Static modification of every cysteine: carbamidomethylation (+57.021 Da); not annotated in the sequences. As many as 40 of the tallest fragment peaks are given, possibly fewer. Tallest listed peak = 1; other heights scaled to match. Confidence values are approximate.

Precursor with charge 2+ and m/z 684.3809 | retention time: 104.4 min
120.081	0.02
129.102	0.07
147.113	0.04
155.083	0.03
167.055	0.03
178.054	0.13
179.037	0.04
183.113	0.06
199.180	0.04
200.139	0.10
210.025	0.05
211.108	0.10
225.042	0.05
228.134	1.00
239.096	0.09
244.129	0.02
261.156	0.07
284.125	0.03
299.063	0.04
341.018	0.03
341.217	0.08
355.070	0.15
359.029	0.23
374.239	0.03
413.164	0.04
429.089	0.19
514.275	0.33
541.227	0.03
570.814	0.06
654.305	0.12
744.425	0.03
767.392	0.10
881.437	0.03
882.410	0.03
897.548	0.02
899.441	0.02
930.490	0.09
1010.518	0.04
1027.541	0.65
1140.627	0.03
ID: LNIPGEEQLINK
Assignment confidence: very high, 99%
Elemental formula: C60H102N16O20 | Theoretical neutral mass: 1366.7456 Da | Explained intensity: 70% | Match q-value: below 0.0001 | Residues the ladder does not order: L1-N2, G5-E6, E7-Q8
Labelled peaks: 129.102 = y1-H2O, 147.113 = y1, 155.083 = internal-PG, 200.139 = a2, 211.108 = b2-NH3, 228.134 = b2, 244.129 = y2-NH3, 261.156 = y2, 284.125 = internal-PGE, 341.217 = b3, 374.239 = y3, 413.164 = internal-PGEE, 514.275 = y9^2, 541.227 = internal-PGEEQ, 570.814 = y10^2, 654.305 = internal-PGEEQL, 744.425 = y6, 881.437 = b8, 930.490 = y8, 1010.518 = y9-NH3, 1027.541 = y9, 1140.627 = y10

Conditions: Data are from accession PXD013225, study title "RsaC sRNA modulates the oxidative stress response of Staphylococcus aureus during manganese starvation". The sample was taken from Staphylococcus aureus. The study examines how the atypical small RNA RsaC of Staphylococcus aureus controls the oxidative stress response, manganese import and nutritional immunity. Label-free proteomics compared cytoplasmic proteins of tested strains grown for 6 h in BHI or in manganese-depleted (chelex-treated) BHI with or without added MnCl2. Sample conditions: material: cytoplasmic proteins; method: label-free nanoLC-MS/MS. Peptides were generated by digestion with trypsin.